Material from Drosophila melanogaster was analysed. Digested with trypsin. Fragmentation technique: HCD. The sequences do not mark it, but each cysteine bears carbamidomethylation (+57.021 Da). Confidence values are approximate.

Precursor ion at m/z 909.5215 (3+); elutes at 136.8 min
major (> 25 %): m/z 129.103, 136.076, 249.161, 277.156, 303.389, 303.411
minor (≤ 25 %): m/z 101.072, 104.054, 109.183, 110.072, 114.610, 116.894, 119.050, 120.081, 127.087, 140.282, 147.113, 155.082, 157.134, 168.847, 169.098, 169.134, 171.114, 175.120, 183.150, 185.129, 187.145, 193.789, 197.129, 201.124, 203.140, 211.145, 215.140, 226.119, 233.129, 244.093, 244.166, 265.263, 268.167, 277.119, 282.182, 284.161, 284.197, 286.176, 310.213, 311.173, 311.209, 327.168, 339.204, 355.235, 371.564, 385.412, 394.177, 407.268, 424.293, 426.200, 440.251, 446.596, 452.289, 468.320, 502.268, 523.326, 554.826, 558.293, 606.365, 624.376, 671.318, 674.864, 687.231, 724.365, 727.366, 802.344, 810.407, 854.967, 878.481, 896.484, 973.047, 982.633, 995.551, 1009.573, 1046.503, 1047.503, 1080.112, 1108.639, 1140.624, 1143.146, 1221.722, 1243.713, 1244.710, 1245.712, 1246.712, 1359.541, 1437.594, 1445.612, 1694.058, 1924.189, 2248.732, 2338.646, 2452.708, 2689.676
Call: LGPALATGNTIVLKPAEQTSLTALYIA
ID confidence: fairly high, 90%
PTMs: none
Chemical formula: C124H208N30O38
Cleavages seen: 11 of 26
Observed mass: 2725.543 Da
Specificity: one end was not made by the enzyme
Fragment annotation:
  101.072 imm. Q
  136.076 imm. Y
  171.114 b(2)
  185.129 y(2)-H2O
  203.140 y(2)
  226.119 int. GPA
  268.167 b(3)
  282.182 int. PAL
  286.176 int. LAT
  311.209 a(4)
  339.204 b(4)
  424.293 a(5)
  426.200 int. PAEQ
  452.289 b(5)
  523.326 b(6)
  606.365 b(7)-H2O
  624.376 b(7)
  878.481 b(10)-H2O
  896.484 b(10)
  973.047 b(20)-H2O++
  1009.573 b(11)
  1080.112 b(22)-H2O++
  1108.639 b(12)
  1221.722 b(13)